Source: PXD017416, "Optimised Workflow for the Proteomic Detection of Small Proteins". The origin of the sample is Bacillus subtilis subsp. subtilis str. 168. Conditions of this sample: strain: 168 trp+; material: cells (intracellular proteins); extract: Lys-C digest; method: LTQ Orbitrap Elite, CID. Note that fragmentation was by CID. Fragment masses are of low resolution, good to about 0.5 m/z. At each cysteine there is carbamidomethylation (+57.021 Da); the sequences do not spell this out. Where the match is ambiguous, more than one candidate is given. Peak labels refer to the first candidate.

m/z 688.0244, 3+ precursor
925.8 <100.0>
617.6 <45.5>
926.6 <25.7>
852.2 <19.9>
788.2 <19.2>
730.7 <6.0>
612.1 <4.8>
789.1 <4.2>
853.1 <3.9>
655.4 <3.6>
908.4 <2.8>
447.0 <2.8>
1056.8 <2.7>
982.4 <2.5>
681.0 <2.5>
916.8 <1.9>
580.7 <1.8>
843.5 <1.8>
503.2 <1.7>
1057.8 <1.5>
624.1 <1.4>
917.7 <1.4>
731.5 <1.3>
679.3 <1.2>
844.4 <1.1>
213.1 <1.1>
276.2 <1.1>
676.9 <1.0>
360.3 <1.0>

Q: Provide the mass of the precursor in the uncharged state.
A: Applying (m/z − 1.00728) × 3 yields 2061.051 Da.

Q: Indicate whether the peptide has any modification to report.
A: No, none.

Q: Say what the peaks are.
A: 681.0: y(12) 2+, 730.7: y(13) 2+, 788.2: y(14) 2+, 852.2: y(15) 2+, 925.8: y(16) 2+, 617.6: y(16) 3+, 982.4: y(17) 2+, 908.4: b(16) 2+

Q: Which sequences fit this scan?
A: VIFQDVNSGYRFLSTSTK
How sure: 0.99
Runners-up: none found